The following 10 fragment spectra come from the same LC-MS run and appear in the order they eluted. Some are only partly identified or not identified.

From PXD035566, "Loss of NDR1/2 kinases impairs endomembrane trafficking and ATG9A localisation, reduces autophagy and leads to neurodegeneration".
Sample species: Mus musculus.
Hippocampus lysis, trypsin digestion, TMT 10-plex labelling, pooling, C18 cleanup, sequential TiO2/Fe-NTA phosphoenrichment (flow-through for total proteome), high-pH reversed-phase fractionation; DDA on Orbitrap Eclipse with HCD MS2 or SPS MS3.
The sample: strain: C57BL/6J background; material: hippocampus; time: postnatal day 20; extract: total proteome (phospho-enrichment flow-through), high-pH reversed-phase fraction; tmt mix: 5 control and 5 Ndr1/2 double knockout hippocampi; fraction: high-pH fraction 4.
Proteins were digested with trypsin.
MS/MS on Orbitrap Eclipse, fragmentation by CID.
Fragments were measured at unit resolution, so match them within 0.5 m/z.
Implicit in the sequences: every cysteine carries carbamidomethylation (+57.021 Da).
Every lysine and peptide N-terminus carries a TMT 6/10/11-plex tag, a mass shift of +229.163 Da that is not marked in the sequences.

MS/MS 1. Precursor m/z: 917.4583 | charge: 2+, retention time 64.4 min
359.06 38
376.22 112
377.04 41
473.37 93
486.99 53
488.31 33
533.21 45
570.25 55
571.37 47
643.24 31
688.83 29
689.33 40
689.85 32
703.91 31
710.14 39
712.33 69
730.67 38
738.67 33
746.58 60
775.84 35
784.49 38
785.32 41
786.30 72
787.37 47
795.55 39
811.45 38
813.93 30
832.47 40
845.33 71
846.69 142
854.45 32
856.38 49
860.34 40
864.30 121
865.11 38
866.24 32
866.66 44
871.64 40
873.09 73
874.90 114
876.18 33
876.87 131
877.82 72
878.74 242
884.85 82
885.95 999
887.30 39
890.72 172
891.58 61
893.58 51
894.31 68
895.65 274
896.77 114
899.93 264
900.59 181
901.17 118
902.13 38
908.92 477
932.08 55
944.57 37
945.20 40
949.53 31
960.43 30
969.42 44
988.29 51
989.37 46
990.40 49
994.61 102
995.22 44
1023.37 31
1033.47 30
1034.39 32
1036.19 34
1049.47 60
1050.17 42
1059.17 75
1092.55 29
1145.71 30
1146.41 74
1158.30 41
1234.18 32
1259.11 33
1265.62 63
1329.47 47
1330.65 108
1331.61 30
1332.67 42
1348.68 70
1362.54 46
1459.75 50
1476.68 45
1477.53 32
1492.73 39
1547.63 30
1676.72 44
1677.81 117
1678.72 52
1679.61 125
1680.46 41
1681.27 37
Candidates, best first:
* EQW(+15.99)SNCPTIGQIR: 25%
Fragment annotation:
  473.37 y4
  689.33 b3
  784.49 y7
  908.92 precursor-H2O²⁺
  944.57 y8
  1033.47 b6-NH3
  1145.71 y10
  1330.65 y11-NH3
  1331.61 y11-NH3 iso1

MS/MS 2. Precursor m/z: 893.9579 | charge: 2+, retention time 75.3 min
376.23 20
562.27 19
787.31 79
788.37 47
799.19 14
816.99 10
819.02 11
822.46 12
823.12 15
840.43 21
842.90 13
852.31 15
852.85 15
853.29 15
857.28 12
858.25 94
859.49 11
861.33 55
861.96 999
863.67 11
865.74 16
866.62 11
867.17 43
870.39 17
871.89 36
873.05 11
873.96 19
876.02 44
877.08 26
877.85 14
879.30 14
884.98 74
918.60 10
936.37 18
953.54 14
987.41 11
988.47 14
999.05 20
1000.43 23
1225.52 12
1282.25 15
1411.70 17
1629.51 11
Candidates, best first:
* QMYM(+15.99)SLPQ(+0.98)GEK: 20%
* QM(+15.99)YMSLPQ(+0.98)GEK: 10%
* Q(+0.98)M(+15.99)YMSLPQGEK: 5%
Fragment annotation (best match):
  376.23 y1
  858.25 a5
  884.98 precursor-H2O²⁺

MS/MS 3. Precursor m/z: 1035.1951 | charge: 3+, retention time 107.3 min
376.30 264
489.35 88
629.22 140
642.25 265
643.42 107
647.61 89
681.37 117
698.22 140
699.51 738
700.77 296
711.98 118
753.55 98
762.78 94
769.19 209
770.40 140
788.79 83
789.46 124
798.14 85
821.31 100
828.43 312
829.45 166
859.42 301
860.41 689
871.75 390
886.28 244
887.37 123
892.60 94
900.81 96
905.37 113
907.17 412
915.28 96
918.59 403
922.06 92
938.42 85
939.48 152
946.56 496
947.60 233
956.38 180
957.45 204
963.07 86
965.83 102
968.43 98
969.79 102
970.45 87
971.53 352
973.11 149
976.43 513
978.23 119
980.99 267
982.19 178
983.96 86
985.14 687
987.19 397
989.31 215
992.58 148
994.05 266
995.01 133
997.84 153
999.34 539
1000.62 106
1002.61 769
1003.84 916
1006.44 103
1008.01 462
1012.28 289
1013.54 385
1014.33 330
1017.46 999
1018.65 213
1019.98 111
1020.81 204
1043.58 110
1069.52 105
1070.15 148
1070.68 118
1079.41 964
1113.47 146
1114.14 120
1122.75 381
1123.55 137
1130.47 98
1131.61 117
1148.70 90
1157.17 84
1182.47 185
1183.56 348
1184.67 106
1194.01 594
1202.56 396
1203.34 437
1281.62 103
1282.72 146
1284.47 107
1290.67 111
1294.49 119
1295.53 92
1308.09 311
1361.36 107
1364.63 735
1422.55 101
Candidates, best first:
* HVVQEEEDVQTAM(+15.99)ACLASCPLLK at M+1: 95%
Explained intensity: 33%; Protein match: Vacuolar protein sorting-associated protein 18 homolog (Vps18, Q8R307); Residues: 762-784
Fragment annotation:
  376.30 y1
  489.35 y2
  699.51 y4
  711.98 b10²⁺
  798.14 b12²⁺
  859.42 y5
  871.75 b13²⁺
  907.17 b14²⁺
  946.56 y6
  947.60 y6 iso1
  987.19 b15²⁺
  1012.28 y16²⁺
  1017.46 y7
  1018.65 y7 iso1
  1043.58 b16²⁺
  1079.41 b17²⁺
  1122.75 b18²⁺
  1202.56 b19²⁺
  1290.67 y9
  1308.09 b21²⁺
  1364.63 b22²⁺

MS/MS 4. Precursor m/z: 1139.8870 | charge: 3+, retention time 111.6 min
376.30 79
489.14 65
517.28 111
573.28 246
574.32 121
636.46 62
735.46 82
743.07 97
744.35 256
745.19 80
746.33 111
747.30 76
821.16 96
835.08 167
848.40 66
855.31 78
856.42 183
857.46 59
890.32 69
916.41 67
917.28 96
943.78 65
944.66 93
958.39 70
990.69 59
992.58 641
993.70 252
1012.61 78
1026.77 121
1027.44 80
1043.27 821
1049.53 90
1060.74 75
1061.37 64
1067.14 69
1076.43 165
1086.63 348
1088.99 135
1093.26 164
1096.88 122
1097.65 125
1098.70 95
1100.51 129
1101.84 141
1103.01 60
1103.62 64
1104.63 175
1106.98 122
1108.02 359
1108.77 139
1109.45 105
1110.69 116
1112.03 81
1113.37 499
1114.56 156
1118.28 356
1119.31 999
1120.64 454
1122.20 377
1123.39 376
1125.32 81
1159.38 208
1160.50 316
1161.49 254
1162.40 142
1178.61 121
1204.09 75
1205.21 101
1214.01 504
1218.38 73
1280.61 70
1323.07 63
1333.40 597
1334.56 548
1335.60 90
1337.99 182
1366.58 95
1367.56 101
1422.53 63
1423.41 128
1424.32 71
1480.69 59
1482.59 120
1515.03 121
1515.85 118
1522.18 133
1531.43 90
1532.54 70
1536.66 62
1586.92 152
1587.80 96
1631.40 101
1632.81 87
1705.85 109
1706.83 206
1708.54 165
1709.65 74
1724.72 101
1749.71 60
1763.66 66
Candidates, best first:
* TQLGDCSGIGDPTHYGYSTGQ(+0.98)PCVFIK: 98%
Mass error: -0.9 ppm; Explained intensity: 37%; Protein match: Sodium/potassium-transporting ATPase subunit beta-2 (Atp1b2, P14231); Residues: 155-181
Fragment annotation:
  376.30 y1
  489.14 y2
  636.46 y3
  735.46 y4
  744.35 b5
  745.19 b5 iso1
  835.08 b14²⁺
  916.41 b15²⁺
  992.58 y6
  993.70 y6 iso1
  1026.77 b17²⁺
  1043.27 y16²⁺
  1100.51 y17²⁺
  1103.62 y7-H2O
  1104.63 y7-NH3
  1120.64 b19²⁺
  1160.50 y8-H2O
  1178.61 y8
  1214.01 y20²⁺ or b21²⁺
  1218.38 b10
  1333.40 b11 or b23-H2O²⁺
  1337.99 y22²⁺
  1366.58 y10
  1367.56 y10 iso1
  1423.41 y24²⁺
  1522.18 b26²⁺
  1586.92 y12
  1587.80 y12 iso1
  1749.71 y13

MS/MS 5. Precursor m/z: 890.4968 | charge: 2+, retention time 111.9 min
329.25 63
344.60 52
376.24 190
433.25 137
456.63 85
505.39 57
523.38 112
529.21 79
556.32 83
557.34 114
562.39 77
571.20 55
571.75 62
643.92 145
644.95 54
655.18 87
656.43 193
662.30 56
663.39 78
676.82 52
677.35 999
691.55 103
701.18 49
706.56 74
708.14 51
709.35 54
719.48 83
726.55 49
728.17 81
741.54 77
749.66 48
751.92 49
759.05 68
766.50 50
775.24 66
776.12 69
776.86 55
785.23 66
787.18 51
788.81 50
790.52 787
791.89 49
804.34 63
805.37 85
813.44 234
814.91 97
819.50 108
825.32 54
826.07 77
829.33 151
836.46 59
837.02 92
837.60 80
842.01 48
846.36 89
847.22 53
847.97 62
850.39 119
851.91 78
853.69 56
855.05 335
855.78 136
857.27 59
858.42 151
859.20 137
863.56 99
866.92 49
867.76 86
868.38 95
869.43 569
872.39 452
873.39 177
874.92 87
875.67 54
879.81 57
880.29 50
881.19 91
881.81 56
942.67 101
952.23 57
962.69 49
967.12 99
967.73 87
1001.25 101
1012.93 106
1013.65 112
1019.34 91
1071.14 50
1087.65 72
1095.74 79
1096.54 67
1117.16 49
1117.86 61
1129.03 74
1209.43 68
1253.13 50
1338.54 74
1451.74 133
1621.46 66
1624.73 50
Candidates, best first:
* VIELENW(+3.99)TEGK: 40%
Fragment annotation:
  329.25 b1
  376.24 y1
  433.25 y2
  562.39 y3
  571.20 b3
  656.43 a4
  663.39 y4
  726.55 y10²⁺
  813.44 b5
  836.46 y5-NH3
  1338.54 y9
  1451.74 y10

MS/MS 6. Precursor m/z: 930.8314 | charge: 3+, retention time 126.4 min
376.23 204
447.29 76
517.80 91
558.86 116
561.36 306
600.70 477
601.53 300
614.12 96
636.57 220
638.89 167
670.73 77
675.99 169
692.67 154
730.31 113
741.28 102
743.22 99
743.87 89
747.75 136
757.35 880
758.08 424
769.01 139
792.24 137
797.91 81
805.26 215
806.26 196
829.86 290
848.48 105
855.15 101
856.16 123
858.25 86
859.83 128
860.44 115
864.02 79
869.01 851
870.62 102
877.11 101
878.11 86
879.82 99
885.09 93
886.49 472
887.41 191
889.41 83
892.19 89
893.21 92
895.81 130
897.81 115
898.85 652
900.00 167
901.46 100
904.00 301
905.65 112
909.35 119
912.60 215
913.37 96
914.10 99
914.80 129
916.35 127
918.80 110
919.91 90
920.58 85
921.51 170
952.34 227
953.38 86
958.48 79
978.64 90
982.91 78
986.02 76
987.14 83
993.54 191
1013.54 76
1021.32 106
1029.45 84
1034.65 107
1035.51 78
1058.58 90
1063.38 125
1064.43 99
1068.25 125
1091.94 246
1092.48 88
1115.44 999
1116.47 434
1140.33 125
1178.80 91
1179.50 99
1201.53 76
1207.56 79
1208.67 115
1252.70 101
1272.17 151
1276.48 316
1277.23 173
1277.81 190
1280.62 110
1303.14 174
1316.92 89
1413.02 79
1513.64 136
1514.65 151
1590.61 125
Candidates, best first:
* WERLTVADALEPVQFEDGQK at M+1: 95%
Explained intensity: 28%; Protein match: cAMP-dependent protein kinase type I-alpha regulatory subunit (Prkar1a, Q9DBC7); Residues: 262-281
Fragment annotation:
  376.23 y1
  561.36 y3
  600.70 b8²⁺
  638.89 y9²⁺
  692.67 b10²⁺
  757.35 b11²⁺
  792.24 y19³⁺
  805.26 y5
  952.34 y6
  953.38 y6 iso1
  1063.38 y7-NH3
  1064.43 y7-NH3 iso1
  1115.44 b17²⁺
  1179.50 y8
  1207.56 b19²⁺
  1276.48 y9
  1513.64 b11
  1514.65 b11 iso1

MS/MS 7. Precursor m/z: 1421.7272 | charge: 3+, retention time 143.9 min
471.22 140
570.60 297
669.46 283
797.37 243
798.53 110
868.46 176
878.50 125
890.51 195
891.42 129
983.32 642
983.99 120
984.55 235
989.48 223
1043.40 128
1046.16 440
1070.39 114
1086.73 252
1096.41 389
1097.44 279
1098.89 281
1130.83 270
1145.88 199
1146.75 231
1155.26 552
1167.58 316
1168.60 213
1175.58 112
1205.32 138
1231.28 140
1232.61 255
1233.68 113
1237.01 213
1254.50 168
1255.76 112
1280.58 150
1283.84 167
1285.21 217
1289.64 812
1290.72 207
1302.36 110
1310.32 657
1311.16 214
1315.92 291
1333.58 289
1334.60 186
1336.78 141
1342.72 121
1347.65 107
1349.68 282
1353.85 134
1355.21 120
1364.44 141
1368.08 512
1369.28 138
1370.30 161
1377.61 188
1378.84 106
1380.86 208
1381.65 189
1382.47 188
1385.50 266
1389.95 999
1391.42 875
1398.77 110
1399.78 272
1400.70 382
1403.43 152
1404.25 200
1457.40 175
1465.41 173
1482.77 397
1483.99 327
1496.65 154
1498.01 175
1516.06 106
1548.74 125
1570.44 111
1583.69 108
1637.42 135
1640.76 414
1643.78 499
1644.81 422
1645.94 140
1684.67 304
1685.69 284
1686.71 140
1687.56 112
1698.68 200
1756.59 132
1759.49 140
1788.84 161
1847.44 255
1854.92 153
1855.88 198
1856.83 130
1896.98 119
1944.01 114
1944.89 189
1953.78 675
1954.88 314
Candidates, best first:
* LQVVQADIASIDSDAVVHPTN(+0.98)TDFYTGGEVGNTLEK: 65%
Fragment annotation:
  471.22 b2
  669.46 b4
  797.37 b5
  798.53 b5 iso1
  868.46 b6
  890.51 y6
  891.42 y6 iso1
  983.32 b7
  989.48 y7
  1046.16 b18²⁺
  1096.41 b8
  1097.44 b8 iso1
  1155.26 y19²⁺
  1167.58 b9
  1168.60 b9 iso1
  1175.58 y9
  1205.32 y20²⁺
  1232.61 y10
  1233.68 y10 iso1
  1254.50 y21²⁺ or b10
  1310.32 b23²⁺
  1333.58 y11
  1334.60 y11 iso1
  1347.65 y23²⁺
  1349.68 b11-H2O
  1391.42 y24²⁺
  1482.77 b12
  1496.65 y12
  1516.06 b26²⁺
  1548.74 y27²⁺
  1640.76 y29²⁺
  1643.78 y13
  1644.81 y13 iso1
  1684.67 b14
  1685.69 b14 iso1
  1698.68 y30²⁺
  1847.44 y33²⁺
  1854.92 b16
  1855.88 b16 iso1
  1896.98 y34²⁺
  1944.89 b35²⁺
  1953.78 b17
  1954.88 b17 iso1

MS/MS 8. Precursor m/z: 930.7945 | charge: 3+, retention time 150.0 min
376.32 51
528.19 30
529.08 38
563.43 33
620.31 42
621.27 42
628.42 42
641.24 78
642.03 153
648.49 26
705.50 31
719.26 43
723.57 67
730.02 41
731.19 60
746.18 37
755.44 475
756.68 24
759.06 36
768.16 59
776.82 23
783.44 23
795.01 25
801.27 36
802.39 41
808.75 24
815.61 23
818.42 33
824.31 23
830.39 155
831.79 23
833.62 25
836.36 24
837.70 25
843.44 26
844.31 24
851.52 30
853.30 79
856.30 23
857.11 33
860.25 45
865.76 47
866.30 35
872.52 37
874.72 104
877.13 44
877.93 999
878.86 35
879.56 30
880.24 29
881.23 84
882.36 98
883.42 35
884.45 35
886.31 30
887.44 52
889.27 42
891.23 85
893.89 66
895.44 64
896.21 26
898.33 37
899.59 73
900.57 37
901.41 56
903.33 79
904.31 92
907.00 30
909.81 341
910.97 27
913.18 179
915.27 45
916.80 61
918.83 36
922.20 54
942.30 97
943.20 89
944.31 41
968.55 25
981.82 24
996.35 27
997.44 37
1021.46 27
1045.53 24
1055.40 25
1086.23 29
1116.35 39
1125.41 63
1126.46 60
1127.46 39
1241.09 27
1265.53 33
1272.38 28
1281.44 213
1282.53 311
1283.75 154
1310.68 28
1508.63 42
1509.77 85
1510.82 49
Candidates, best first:
* M(+15.99)IMFLDELGNVPELPDTTEHSR at M+1: 65%
* MIM(+15.99)FLDELGNVPELPDTTEHSR at M+1: 10%
* M(+15.99)IMFLDELGN(+0.98)VPELPDTTEHSR: 10%
Protein match: Ras GTPase-activating protein 1 (Rasa1, E9PYG6); Residues: 958-979
Fragment annotation (best match):
  881.23 b5
  942.30 y8
  996.35 b6
  1055.40 y9
  1125.41 b7
  1281.44 y11
  1508.63 b11

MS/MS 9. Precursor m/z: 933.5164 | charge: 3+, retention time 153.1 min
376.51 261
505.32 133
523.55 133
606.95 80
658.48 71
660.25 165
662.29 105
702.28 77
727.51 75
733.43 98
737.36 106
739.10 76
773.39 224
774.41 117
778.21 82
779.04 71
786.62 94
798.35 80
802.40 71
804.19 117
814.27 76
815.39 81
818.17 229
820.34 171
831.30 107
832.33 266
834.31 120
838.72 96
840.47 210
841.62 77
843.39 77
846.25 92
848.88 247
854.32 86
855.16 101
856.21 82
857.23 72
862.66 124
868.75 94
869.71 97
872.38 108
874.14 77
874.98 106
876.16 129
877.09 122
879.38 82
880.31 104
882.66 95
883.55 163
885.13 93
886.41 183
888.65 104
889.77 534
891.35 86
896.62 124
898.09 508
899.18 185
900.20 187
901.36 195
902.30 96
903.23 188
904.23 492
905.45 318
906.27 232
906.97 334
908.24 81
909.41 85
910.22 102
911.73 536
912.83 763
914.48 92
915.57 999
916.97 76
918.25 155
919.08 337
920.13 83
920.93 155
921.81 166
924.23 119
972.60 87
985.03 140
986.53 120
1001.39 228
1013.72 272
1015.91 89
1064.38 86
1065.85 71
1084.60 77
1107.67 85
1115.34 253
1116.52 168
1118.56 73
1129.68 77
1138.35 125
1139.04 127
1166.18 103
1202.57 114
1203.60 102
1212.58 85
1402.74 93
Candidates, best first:
* VELSDVQ(+0.98)NPAISITDNVLHFK: 50%
* VELSDVQN(+0.98)PAISITDNVLHFK: 15%
Fragment annotation (best match):
  660.25 y3
  702.28 y10²⁺
  773.39 y4 or b5
  872.38 b6 or y5
  898.09 b15-H2O²⁺
  906.97 b15²⁺
  986.53 y6
  1001.39 b7
  1013.72 y16²⁺ or b17²⁺
  1084.60 y7-NH3
  1129.68 b19-H2O²⁺
  1202.57 y8
  1203.60 y8 iso1
  1212.58 b9
  1402.74 y10

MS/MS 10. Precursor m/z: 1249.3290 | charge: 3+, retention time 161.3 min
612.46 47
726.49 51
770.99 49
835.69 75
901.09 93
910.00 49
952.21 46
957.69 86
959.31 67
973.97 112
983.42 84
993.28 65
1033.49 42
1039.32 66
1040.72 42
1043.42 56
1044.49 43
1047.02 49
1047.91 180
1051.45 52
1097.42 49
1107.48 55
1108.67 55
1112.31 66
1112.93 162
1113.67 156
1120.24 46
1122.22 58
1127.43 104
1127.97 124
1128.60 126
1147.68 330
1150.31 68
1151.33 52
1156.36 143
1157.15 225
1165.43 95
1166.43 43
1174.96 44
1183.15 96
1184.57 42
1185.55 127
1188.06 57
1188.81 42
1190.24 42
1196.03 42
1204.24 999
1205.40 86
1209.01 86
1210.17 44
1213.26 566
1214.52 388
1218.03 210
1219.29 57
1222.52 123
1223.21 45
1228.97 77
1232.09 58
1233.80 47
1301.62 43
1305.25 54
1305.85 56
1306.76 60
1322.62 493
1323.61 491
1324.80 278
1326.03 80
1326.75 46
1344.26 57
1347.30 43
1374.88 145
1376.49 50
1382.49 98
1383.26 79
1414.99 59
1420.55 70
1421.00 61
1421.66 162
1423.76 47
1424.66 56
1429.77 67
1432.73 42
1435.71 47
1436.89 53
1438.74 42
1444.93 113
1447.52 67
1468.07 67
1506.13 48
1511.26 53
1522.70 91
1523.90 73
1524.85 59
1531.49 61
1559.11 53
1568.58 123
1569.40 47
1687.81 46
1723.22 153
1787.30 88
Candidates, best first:
* KLDLDNSGSLSVEEFMSLPELQQ(+0.98)NPLVQR: 30%
* KLDLDNSGSLSVEEFMSLPELQ(+0.98)QNPLVQR: 20%
Fragment annotation (best match):
  612.46 y5
  726.49 y6
  901.09 y15²⁺
  973.97 b14²⁺
  983.42 y8
  1047.02 b15²⁺
  1112.93 b16²⁺
  1156.36 b17²⁺
  1223.21 y21²⁺
  1301.62 b8
  1322.62 y11
  1323.61 y11 iso1
  1382.49 b21²⁺
  1435.71 y12
  1436.89 y12 iso1
  1522.70 y13